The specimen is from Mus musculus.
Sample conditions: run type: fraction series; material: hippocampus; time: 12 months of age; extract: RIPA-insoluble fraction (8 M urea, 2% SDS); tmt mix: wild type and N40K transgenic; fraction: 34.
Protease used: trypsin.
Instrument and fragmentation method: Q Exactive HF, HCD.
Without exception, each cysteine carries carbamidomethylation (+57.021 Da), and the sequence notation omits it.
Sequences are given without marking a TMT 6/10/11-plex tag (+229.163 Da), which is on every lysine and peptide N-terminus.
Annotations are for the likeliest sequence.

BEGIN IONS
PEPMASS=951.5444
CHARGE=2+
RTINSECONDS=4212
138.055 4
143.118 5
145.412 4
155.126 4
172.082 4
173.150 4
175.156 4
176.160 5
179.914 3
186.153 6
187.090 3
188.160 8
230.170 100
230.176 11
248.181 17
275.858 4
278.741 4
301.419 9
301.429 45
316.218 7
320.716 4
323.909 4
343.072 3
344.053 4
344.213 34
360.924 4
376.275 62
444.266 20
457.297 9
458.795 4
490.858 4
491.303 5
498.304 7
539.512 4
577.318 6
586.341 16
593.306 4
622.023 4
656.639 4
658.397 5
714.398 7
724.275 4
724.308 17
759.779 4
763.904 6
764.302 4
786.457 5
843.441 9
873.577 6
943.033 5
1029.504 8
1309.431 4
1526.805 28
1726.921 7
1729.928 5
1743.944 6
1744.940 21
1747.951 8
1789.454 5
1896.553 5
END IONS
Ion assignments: 230.170 = tag ion, 376.275 = y1, 344.213 = b1, 1526.805 = b11, 586.341 = b3, 843.441 = b5, 457.297 = b2, 1029.504 = b7, 316.218 = a1, 714.398 = b4, 498.304 = internal DRLI, 763.904 = b11++, 873.577 = y5, 491.303 = y2, 943.033 = prec-NH3++, 593.306 = b8++
Candidate sequences:
* NLEQEADRLIDK (0.99)
PTMs: only the fixed ones; Error: +6.2 ppm; Matched intensity: 50%; Cleavages seen: 9 of 11; Source protein: Laminin subunit alpha-2 (Lama2, Q60675); Precursor neutral mass: 1901.074 Da